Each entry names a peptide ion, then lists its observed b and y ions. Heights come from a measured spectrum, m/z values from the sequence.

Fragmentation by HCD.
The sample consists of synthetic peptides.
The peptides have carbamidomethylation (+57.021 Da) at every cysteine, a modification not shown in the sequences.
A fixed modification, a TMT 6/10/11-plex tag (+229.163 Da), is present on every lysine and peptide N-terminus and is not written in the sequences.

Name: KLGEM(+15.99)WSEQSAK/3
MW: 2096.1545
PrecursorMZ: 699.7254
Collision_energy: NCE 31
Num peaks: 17
294.218 67 b1^2
350.760 133 b2^2
376.276 466 y1
443.792 466 b4^2
447.313 533 y2
517.309 599 b5^2
534.345 999 y3
610.349 466 b6^2
653.865 599 b7^2
662.403 799 y4
718.386 799 b8^2
782.416 799 b9^2
791.446 533 y5
825.932 400 b10^2
861.450 200 b11^2
878.478 666 y6
1064.557 200 y7

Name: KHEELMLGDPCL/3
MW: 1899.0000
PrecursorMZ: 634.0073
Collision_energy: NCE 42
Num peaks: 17
132.102 60 y1
292.133 200 y2
294.218 40 b1^2
362.747 80 b2^2
389.185 130 y3
427.268 240 b3^2
491.790 999 b4^2
548.332 799 b5^2
587.428 90 b1
613.852 350 b6^2
670.394 70 b7^2
698.905 50 b8^2
724.487 20 b2
756.418 200 b9^2
853.530 20 b3
982.572 30 b4
1095.656 20 b5

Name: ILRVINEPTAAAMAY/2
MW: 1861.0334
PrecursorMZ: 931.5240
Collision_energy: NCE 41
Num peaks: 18
182.081 290 y1
253.118 180 y2
343.254 150 b1
456.338 80 b2
534.342 480 b7^2
582.869 300 b8^2
612.439 70 b3
633.393 849 b9^2
668.911 999 b10^2
704.430 639 b11^2
711.508 20 b4
739.948 170 b12^2
824.592 20 b5
938.635 50 b6
1067.677 120 b7
1265.778 20 b9
1336.815 20 b10
1407.852 20 b11

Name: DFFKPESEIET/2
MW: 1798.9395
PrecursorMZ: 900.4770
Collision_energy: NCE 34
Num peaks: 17
120.066 40 y1
249.108 20 y2
345.197 609 b1
492.266 200 b2
547.326 30 b5^2
611.847 340 b6^2
639.334 190 b3
655.363 180 b7^2
719.885 999 b8^2
776.427 290 b9^2
804.362 40 y7
840.948 320 b10^2
996.592 130 b4
1161.620 30 y8
1222.687 20 b6
1438.762 20 b8
1455.757 20 y10